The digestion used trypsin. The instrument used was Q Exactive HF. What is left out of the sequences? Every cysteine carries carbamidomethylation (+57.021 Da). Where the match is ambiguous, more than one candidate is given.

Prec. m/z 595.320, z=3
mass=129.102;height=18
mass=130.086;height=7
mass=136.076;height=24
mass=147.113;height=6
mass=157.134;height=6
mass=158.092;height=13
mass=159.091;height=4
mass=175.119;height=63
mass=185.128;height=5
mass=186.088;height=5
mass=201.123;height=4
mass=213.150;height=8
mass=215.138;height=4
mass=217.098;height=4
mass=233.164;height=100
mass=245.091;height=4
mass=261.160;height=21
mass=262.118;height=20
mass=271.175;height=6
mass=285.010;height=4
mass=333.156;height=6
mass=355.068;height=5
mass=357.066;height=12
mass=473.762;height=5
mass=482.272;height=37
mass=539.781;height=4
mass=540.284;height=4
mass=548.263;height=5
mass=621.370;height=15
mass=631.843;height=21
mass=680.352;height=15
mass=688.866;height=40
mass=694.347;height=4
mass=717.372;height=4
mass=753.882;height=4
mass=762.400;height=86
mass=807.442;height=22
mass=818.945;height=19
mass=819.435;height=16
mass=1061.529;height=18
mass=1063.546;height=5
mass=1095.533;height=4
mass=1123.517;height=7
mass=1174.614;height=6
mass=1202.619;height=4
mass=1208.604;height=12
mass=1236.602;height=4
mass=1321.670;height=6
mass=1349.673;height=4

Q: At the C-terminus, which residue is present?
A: Arginine [R].

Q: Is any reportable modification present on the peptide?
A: No, none to report.

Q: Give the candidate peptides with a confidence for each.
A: FLFNAIDRGEGYLLR
ID confidence: confident

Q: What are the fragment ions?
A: Y immonium = 136.08, internal-AI-CO = 157.13, y1-NH3 = 158.09, y1 = 175.12, internal-AI = 185.13, internal-NA = 186.09, a2 = 233.16, b2 = 261.16, internal-FN = 262.12, y2-NH3 = 271.18, internal-FNA = 333.16, y8-NH3++ = 473.76, y8++ = 482.27, y9++ = 539.78, y9++ M+1 = 540.28, y5 = 621.37, y11++ = 631.84, y12-NH3++ = 680.35, y12++ = 688.87, y13-NH3++ = 753.88, y13++ = 762.40, y7 = 807.44, y14++ = 818.95, y9-NH3 = 1061.53, y10-NH3 = 1174.61